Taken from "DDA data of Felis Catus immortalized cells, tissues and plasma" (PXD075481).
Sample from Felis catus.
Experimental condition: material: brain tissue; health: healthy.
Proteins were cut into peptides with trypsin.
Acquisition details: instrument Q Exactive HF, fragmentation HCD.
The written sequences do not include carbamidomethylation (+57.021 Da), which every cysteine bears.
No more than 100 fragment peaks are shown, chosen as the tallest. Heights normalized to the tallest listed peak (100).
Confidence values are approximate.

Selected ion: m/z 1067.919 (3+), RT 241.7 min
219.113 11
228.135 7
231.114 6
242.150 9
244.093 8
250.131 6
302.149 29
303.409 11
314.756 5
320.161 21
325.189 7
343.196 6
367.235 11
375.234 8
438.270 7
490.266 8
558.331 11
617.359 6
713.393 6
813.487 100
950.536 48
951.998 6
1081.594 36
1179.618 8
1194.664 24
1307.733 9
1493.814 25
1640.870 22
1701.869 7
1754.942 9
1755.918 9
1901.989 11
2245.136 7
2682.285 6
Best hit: AFTLGLAGLLGEGVFN(+0.98)FGELLMHPVLESLR (0.85) or AFTLGLAGLLGEGVFNFGELLMHPVLESLR picked at isotope +1 (0.10)
Either deamidation, or the instrument picked a heavier isotope.
PTMs: deamidation on N16 | Elemental formula: C149H233N35O41S | Monoisotopic mass: 3200.6944 Da | Explained intensity: 78% | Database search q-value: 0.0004 | Protein match: 26S proteasome non-ATPase regulatory subunit 13 (PSMD13, A0ABI7W4U7) | Position in protein: 197-226 | Organism: Felis catus | Precursor neutral mass: 3200.735 Da | Residues whose order the peaks leave open: A1-F2, L4-G5, L6-L9, G11-V14, G18-E19, P24-V25, L26-E27, S28-R30
Peak identities under the best match:
219.11 → b2
242.15 → GLA internal
244.09 → GEG internal
302.15 → b3-H2O
320.16 → b3
375.23 → y3
490.27 → b5
617.36 → y5
713.39 → b8-H2O
813.49 → y7
950.54 → y8
952.00 → y16^2+
1081.59 → y9
1179.62 → y21^2+
1194.66 → y10
1307.73 → y11
1493.81 → y13
1640.87 → y14
1755.92 → y15
2245.14 → y20